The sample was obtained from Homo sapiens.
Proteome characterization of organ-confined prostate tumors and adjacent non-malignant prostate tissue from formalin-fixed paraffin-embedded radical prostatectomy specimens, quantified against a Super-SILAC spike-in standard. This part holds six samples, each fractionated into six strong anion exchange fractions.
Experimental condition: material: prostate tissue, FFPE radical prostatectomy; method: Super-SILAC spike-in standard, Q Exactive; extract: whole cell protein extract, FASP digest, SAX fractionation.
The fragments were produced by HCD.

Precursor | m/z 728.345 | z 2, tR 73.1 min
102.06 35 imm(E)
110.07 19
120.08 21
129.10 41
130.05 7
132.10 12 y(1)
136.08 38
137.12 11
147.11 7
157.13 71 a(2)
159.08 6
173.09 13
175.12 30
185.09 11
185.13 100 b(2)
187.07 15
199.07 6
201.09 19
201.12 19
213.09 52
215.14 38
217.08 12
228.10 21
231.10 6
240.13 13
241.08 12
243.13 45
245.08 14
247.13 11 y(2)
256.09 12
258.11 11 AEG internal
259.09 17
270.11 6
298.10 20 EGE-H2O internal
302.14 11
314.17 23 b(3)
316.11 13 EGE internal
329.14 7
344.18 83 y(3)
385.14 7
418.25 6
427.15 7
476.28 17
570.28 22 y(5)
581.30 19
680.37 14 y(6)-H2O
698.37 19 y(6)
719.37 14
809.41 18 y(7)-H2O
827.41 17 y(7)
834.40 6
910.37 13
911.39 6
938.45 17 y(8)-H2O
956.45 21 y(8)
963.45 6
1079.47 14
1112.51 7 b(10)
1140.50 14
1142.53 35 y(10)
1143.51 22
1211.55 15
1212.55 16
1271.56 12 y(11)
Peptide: LAEGEEEKPEPDI
Confidence in the match: near certain, 99%
Mods: none; Bond coverage: 9 of 12; From protein: Heterochromatin protein 1-binding protein 3 (HP1BP3, Q5SSJ5); Taxon: Homo sapiens